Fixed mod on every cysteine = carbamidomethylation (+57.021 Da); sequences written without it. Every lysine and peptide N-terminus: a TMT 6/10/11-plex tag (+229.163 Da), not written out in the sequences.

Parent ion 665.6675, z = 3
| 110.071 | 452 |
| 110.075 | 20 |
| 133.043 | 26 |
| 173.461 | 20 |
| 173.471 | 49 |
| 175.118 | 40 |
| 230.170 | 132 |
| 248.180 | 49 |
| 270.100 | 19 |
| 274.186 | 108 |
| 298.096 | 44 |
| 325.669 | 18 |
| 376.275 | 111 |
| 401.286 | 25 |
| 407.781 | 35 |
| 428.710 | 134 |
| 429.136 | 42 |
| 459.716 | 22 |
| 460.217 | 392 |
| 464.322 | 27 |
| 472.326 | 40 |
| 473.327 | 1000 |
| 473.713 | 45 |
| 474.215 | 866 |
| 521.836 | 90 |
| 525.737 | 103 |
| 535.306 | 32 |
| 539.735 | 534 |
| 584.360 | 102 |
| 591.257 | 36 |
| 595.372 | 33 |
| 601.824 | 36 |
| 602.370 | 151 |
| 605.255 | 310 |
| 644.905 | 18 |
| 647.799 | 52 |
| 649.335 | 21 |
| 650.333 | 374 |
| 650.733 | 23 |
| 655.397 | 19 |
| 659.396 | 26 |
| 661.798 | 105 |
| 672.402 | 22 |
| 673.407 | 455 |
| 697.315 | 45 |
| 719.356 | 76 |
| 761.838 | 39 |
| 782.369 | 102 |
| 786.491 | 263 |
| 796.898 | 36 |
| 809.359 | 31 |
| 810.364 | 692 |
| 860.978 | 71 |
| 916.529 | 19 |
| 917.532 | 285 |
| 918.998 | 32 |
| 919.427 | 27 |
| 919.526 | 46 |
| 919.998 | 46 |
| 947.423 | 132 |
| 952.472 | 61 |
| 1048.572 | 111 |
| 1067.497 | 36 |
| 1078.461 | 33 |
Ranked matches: {"GTFDCHMMIAEPK": "very high, 99%"}
PTMs: only the fixed ones
Calculated mass: 1993.9830 Da
Precursor mass error: -1.1 ppm
Intensity explained: 77%
Order taken from the database: G1-F3
Assigned peaks: y1+ (376.28), y2+ (473.33), y3+ (602.37), y4+ (673.41), y5+ (786.49), y6+ (917.53), y7+ (1048.57), b3+ (535.31), b4+ (650.33), b5+ (810.36), b6+ (947.42), b6++ (474.22), b7+ (1078.46), b7++ (539.74), b8++ (605.26), b9++ (661.80), b10++ (697.32), b11++ (761.84), y3-H2O+ (584.36), y4-H2O+ (655.40), a5+ (782.37), a6+ (919.43), internal CH-CO (270.10), internal CH (298.10), internal CHM (429.14), imm(H) (110.07), imm(C(cam)) (133.04), tag ion (230.17)

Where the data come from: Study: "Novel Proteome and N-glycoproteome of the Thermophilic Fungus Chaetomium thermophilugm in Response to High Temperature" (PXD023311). Species of origin: Thermochaetoides thermophila. Sample details: strain: CGMCC 3.17990; material: mycelium; medium: CCM medium; time: 3 days growth; temperature: 30, 50 and 55 °C mixed in one TMT set; fraction: 1. Digestion was done with trypsin. Spectra from Q Exactive Plus, fragmentation method HCD.